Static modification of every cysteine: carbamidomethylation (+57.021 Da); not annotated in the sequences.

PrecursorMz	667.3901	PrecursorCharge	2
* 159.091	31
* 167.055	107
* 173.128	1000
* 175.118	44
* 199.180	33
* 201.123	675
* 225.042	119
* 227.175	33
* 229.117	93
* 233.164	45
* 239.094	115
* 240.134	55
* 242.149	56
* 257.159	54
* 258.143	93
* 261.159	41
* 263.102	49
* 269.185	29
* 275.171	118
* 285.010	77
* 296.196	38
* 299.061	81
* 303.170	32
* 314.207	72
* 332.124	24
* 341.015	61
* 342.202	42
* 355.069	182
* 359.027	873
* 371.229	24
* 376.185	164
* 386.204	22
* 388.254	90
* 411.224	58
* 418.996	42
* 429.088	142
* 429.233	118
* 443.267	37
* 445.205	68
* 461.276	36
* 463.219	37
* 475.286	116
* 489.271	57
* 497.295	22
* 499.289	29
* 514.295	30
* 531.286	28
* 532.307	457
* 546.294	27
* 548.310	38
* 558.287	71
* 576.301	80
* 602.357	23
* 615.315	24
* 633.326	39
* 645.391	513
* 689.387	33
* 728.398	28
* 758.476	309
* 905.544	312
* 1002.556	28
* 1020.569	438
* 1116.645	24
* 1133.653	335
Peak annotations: 275.171 (y2 +QK) | 388.254 (y3 +L) | 475.286 (y4 +S) | 532.307 (y5 +G) | 645.391 (y6 +L) | 758.476 (y7 +I) | 905.544 (y8 +F) | 1020.569 (y9 +D) | 1133.653 (y10 +L) | 201.123 (b2 +SL) | 314.207 (b3 +L) | 429.233 (b4 +D) | 576.301 (b5 +F) | 689.387 (b6 +I) | 257.159 (y2-H2O) | 258.143 (y2-NH3) | 371.229 (y3-NH3) | 514.295 (y5-H2O) | 1002.556 (y9-H2O) | 296.196 (b3-H2O) | 411.224 (b4-H2O) | 558.287 (b5-H2O) | 173.128 (a2) | 548.310 (a5) | 199.180 (internal-LL-CO) | 227.175 (internal-LL) | 229.117 (internal-LD) | 233.164 (internal-FI-CO) | 242.149 (internal-LQ) | 261.159 (internal-FI) | 263.102 (internal-DF) | 342.202 (internal-LLD) | 376.185 (internal-LDF) | 386.204 (internal-GSLQ) | 489.271 (internal-LLDF)
Peptide: SLLDFILGSLQK - 99%
Modifications: none
Elemental formula: C62H104N14O18
Precursor mass error: +0.3 ppm
Intensity explained: 70%
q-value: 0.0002
Precursor neutral mass: 1332.766 Da
Stretches of unproven order: S1-L2, Q11-K12

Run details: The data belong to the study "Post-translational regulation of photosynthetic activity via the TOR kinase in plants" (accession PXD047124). Origin (species): Nicotiana benthamiana. The study asks how TOR kinase regulates the chloroplast ppGpp synthase RSH3. Proteomic runs in Nicotiana benthamiana leaves test proximity labelling of proteins by TurboID-LST8 against a TurboID-YFP control (with or without co-expressed RSH3-GFP, 30 min or 2 h biotin). They also map phosphosites on immunoprecipitated RSH3 N-terminal region-GFP after TOR inhibition with AZD-8055 or a mock control. Sample details: material: leaf; treatment: biotin labelling; time: 30 min; extract: streptavidin enrichment of biotinylated proteins. Proteins were digested with trypsin. Instrument: Q Exactive (fragmentation by HCD).